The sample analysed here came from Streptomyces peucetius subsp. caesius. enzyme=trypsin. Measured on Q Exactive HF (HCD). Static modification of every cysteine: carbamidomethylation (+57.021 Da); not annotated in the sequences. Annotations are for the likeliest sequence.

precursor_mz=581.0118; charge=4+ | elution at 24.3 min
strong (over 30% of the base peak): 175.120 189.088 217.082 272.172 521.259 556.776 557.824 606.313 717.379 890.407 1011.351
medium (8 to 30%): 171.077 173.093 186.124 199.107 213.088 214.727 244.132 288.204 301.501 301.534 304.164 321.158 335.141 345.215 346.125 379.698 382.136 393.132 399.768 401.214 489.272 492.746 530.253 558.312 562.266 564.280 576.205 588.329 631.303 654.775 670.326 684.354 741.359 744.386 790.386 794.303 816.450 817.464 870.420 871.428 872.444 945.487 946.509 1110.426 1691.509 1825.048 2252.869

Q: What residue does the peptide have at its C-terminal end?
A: That is arginine (R).

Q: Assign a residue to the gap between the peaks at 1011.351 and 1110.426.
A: The distance between the peaks is 99.075, which fits the residue mass of valine (V), 99.068.

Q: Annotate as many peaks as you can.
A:
175.120 y1
304.164 y2
401.214 y3
379.698 y7++
492.746 y9++
521.259 y10++
556.776 y11++
606.313 y12++
684.354 y14++
382.136 b3
794.303 b7
1011.351 b9
1110.426 b10
741.359 y7-NH3
870.420 y8-NH3
576.205 b5-H2O
217.082 a2
213.088 internal PD

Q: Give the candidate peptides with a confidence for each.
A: EDHPDEACGVVAGPEGSGRPER (99%)

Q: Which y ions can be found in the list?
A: y1, y2, y3, y7, y9, y10, y11, y12 and y14.

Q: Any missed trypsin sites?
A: No.